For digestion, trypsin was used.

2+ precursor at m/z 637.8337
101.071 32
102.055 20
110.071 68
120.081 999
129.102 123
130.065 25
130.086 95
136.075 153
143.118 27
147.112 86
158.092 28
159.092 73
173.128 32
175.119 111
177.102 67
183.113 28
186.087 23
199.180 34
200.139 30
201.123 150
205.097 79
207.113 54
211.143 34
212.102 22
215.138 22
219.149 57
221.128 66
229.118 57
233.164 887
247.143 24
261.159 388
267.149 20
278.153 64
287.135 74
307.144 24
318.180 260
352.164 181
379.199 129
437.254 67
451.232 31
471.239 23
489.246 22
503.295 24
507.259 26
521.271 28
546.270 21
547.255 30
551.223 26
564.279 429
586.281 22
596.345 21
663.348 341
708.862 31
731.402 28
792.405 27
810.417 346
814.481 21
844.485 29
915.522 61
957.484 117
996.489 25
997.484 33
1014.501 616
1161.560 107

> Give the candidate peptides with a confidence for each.
LFGFFVGQTMK, probability 99%

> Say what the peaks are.
y1 147.112, y2 278.153, y3 379.199, y4 507.259, y5 564.279, y6 663.348, y7 810.417, y8 957.484, y9 1014.501, b2 261.159, b3 318.180, y1-H2O 129.102, y1-NH3 130.086, y4-H2O 489.246, y5-H2O 546.270, y5-NH3 547.255, y7-H2O 792.405, y9-H2O 996.489, y9-NH3 997.484, a2 233.164, internal GQ-CO 158.092, internal FG-CO 177.102, internal GQ 186.087, internal FG 205.097, internal FV-CO 219.149, internal FV 247.143, internal GQT 287.135, internal FGF 352.164, internal GFFV 451.232, Q immonium 101.071, F immonium 120.081

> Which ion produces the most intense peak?
The ion observed at m/z 120.081 is F immonium. It represents the immonium ion of phenylalanine.

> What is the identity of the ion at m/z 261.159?
The peak at m/z 261.159 is the ion b2, which here means the first 2 residues (LF), charge 1+.